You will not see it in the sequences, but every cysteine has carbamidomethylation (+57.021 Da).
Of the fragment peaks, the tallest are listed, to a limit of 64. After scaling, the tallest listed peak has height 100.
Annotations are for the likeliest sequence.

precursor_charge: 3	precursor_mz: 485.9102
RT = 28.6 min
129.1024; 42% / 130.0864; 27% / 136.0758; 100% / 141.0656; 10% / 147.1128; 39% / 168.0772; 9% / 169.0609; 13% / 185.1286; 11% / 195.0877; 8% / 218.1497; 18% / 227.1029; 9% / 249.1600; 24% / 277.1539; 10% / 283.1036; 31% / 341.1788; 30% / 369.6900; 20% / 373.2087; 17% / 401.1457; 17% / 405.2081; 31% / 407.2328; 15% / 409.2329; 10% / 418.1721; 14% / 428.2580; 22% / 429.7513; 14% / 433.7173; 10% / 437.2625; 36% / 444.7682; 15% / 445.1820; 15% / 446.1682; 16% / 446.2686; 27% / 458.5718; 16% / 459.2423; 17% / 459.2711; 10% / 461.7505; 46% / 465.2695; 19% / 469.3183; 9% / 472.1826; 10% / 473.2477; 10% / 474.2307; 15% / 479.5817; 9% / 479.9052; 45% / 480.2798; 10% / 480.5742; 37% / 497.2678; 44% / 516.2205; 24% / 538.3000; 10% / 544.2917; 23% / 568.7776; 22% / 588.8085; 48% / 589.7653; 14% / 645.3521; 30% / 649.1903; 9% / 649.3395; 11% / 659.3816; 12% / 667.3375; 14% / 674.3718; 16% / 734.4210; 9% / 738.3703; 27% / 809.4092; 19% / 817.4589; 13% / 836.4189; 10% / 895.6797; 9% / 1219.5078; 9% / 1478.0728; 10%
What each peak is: 147.11 (y1 +K), 407.23 (y3 +M(ox)I), 544.29 (y4 +H), 341.18 (y5++ +H), 738.37 (y6 +G), 369.69 (y6++), 809.41 (y7 +A), 405.21 (y7++), 461.75 (y8++ +L), 497.27 (y9++ +A), 129.10 (y1-H2O), 130.09 (y1-NH3), 674.37 (y6-CH4SO), 373.21 (y7-CH4SO++), 429.75 (y8-CH4SO++), 465.27 (y9-CH4SO++), 168.08 (b2-H2O), 169.06 (b2-NH3), 283.10 (b3-NH3), 445.18 (b4-H2O), 446.17 (b4-NH3), 516.22 (b5-H2O), 589.77 (b11-H2O++), 479.91 (precursor-H2O+++), 185.13 (int AL), 195.09 (int GH), 136.08 (imm Y)
Ranking:
1) QGNYALAGHHM(ox)IK	0.99
Formula: C63H98N20O18S | Monoisotopic mass: 1454.7089 Da | Mass error: -0.1 ppm | Matched intensity: 55% | Cleavages seen: 8 of 12 | Precursor neutral mass: 1454.709 Da | Termini: one end was not made by the enzyme | Order not shown by the fragments: Q1-Y4, M11-I12

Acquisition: Experimental condition: organism: Lactiplantibacillus plantarum; strain: PCM 2675; material: extracellular vesicles; medium: MRS agar. Digestion of the proteins employed trypsin. The measurements were made on Q Exactive HF.